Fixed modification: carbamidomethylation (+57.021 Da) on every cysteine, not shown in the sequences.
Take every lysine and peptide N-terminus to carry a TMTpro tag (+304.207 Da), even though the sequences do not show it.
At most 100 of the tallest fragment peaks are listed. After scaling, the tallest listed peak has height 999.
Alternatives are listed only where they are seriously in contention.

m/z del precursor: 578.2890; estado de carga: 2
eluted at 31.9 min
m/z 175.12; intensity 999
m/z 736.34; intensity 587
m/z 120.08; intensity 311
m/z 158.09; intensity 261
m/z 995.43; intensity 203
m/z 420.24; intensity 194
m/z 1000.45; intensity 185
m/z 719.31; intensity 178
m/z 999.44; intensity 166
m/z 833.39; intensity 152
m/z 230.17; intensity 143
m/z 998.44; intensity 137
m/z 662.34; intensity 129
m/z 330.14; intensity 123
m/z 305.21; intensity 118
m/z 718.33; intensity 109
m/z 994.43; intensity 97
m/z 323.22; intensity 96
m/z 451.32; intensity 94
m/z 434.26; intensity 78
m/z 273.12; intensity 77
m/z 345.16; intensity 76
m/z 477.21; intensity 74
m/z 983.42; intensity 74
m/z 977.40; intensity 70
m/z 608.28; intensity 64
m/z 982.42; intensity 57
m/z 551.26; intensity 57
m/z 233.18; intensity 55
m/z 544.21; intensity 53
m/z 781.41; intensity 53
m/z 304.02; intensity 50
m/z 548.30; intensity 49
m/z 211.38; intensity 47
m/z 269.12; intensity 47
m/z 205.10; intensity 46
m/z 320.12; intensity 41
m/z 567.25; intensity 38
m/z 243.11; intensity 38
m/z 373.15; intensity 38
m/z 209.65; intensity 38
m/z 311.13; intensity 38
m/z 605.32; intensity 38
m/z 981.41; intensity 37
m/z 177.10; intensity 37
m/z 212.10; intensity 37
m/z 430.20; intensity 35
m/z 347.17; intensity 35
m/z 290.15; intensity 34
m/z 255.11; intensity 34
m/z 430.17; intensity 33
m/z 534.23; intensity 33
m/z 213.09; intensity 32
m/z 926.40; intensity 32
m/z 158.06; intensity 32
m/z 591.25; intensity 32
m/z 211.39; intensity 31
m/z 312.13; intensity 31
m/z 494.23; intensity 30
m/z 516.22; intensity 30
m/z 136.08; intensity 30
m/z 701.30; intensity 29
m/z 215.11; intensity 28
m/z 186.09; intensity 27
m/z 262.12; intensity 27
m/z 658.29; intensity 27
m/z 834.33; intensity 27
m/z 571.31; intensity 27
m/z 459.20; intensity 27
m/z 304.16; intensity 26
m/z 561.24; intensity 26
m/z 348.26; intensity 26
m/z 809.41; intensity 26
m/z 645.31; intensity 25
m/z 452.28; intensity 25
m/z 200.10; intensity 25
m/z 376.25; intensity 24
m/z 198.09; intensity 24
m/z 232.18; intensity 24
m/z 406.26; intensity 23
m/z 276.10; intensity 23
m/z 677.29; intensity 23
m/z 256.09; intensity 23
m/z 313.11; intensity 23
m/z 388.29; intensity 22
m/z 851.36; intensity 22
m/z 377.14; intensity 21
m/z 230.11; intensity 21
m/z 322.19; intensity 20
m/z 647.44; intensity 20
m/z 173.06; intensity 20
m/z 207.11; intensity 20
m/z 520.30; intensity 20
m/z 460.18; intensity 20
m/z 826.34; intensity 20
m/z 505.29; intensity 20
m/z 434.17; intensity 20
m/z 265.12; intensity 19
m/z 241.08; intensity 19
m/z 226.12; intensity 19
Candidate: DQGGFGDR
Reliability: very strong
Calculated monoisotopic mass: 1154.5641 Da
Error: -0.6 ppm
Share of listed intensity explained: 55%
Bonds covered: 7 of 7
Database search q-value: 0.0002
Source protein: Far upstream element-binding protein 2 (Khsrp, Q99PF5)
Position in protein: 308-315
Species: Rattus norvegicus
Precursor neutral mass: 1154.563 Da
What each peak is:
- 175.12: y1
- 290.15: y2
- 347.17: y3
- 494.23: y4
- 551.26: y5
- 608.28: y6
- 736.34: y7
- 420.24: b1
- 548.30: b2
- 605.32: b3
- 662.34: b4
- 809.41: b5
- 158.09: y1-NH3
- 273.12: y2-NH3
- 330.14: y3-NH3
- 477.21: y4-NH3
- 534.23: y5-NH3
- 591.25: y6-NH3
- 718.33: y7-H2O
- 719.31: y7-NH3
- 645.31: b4-NH3
- 520.30: a2
- 781.41: a5
- 173.06: int. GD
- 177.10: int. GF-CO
- 186.09: int. QG
- 205.10: int. GF
- 243.11: int. QGG
- 262.12: int. GGF
- 320.12: int. FGD
- 377.14: int. GFGD
- 120.08: imm(F)
- 305.21: whole tag

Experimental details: Sampled organism(s): Rattus norvegicus. Recorded for this sample: strain: Wistar (RjHan:WI), male; material: liver; fraction: 2. Digest: trypsin. Instrument used: Q Exactive HF. Fragmentation used: HCD.